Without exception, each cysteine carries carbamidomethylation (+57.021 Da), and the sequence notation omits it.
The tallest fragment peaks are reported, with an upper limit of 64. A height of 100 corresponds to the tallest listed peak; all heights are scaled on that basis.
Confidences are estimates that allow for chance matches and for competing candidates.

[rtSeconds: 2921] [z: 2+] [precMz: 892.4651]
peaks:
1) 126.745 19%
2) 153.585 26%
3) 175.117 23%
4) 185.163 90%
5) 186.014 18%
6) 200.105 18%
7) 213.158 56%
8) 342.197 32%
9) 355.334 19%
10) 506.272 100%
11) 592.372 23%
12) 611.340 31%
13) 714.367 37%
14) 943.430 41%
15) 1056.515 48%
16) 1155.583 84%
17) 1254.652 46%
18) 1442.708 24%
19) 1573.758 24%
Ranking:
1. LVESTVVLNDAHPAYR: 0.99
Mods: none
Elemental formula: C79H126N22O25
Theoretical neutral mass: 1782.9264 Da
Mass error: -6.1 ppm
Explained intensity: 81%
Bonds covered: 9 of 15
From protein: Uncharacterized protein (NITMOv2_0503, A0A0K2G7W3)
Position in protein: 509-524
Protein's organism: Nitrospira moscoviensis
Assignments: 506.272: y4+; 185.163: a2+; 1155.583: y10+; 213.158: b2+; 1056.515: y9+; 1254.652: y11+; 943.430: y8+; 714.367: y6+; 342.197: b3+; 611.340: b6-H2O+; 1442.708: y13+; 175.117: y1+

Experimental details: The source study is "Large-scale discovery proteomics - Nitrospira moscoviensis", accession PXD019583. The biological material was derived from Nitrospira moscoviensis. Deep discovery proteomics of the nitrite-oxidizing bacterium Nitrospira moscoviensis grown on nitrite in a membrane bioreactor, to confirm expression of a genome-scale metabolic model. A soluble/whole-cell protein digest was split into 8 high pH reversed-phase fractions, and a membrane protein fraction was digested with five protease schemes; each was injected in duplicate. enzyme=trypsin. Mass spectrometer: Q Exactive.